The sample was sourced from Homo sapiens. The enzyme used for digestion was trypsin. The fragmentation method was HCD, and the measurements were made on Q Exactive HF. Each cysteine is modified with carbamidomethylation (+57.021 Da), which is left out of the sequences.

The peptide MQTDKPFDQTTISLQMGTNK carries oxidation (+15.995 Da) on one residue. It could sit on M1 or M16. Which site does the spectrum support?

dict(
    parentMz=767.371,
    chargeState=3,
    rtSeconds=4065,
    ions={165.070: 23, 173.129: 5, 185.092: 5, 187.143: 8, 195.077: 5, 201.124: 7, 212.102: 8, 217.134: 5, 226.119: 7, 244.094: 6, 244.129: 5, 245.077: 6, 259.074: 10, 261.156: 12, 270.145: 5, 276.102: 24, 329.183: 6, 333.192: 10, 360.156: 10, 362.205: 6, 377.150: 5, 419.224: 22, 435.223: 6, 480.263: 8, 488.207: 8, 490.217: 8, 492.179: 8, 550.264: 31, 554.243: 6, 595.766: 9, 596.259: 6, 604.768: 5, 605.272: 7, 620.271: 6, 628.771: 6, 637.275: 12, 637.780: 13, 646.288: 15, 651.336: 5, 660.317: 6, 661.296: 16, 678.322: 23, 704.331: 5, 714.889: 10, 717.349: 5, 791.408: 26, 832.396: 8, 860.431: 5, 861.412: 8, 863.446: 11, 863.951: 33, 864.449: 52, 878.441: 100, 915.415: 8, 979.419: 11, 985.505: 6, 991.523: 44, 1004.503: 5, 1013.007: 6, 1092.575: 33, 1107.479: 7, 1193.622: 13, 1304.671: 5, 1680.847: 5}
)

M1 accounts for y8+ at 878.441, y9+ at 991.523 and y10+ at 1092.575, which M16 cannot do. The modification is located at M1, i.e. M[Oxidation]QTDKPFDQTTISLQMGTNK.

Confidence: confident
Fragment ions: {"internal-IS-CO": 173.129, "internal-IS": 201.124, "b2-CH4SO+": 212.102, "internal-DQ": 244.094, "y2-NH3+": 244.129, "b2-NH3+": 259.074, "y2+": 261.156, "b2+": 276.102, "internal-SLQ": 329.183, "internal-PFD": 360.156, "y3+": 362.205, "b3+": 377.150, "y4+": 419.224, "b8++": 490.217, "b4+": 492.179, "y5+": 550.264, "b9++": 554.243, "b10-H2O++": 595.766, "b10-NH3++": 596.259, "b10++": 604.768, "b10++ iso1": 605.272, "b5+": 620.271, "b11-H2O++": 646.288, "y6-H2O+": 660.317, "y6-NH3+": 661.296, "y6+": 678.322, "y7+": 791.408, "y15-NH3++": 832.396, "y8-H2O+": 860.431, "y8-NH3+": 861.412, "y8+": 878.441, "b8+": 979.419, "y9+": 991.523, "y18-NH3++": 1004.503, "y18++": 1013.007, "y10+": 1092.575, "b9+": 1107.479, "y11+": 1193.622, "y12-NH3+": 1304.671, "y15+": 1680.847}